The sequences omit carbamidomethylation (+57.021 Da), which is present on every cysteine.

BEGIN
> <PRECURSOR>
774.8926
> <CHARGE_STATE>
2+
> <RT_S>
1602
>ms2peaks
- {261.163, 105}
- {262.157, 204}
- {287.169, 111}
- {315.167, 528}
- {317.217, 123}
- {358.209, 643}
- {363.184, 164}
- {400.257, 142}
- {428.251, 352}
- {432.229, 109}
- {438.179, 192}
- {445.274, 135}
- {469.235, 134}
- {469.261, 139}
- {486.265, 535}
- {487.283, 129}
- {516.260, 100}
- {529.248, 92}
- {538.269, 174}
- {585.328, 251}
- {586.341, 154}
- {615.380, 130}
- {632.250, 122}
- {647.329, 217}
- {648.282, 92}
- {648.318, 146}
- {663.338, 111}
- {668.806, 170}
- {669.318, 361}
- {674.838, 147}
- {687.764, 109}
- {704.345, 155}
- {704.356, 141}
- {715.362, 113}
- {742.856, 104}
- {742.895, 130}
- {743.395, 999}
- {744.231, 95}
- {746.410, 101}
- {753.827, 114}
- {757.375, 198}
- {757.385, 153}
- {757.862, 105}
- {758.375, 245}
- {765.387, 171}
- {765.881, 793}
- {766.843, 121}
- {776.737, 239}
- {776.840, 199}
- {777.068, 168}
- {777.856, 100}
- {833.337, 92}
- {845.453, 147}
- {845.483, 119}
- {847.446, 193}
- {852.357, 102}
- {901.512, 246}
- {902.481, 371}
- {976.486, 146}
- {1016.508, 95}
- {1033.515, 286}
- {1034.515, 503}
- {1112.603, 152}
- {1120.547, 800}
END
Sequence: LVSESMGM(+15.99)IVQPNK (0.99)
Molecular formula: C65H113N17O22S2; Calculated monoisotopic mass: 1547.7688 Da; Bonds covered: 8 of 13; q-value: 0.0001; Order taken from the database: L1-V2, S3-E4, M8-I9, P12-K14
Assigned peaks: 1120.547 y10 | 765.881 precursor-H2O^2+ | 358.209 y3 | 486.265 y4 | 902.481 y8 | 1033.515 y9 | 585.328 y5 | 668.806 y12^2+ | 845.453 y7 | 469.235 y4-NH3 | 742.895 precursor-CH4SO^2+ | 516.260 b5 | 1016.508 y9-NH3 | 833.337 b8-H2O

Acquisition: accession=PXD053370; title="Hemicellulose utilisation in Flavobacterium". Species sampled: Flavobacterium sp. F52. Recorded for this sample: material: whole cells; medium: minimal A medium with glucose. Proteins were digested with trypsin. Instrument of acquisition: Orbitrap Fusion.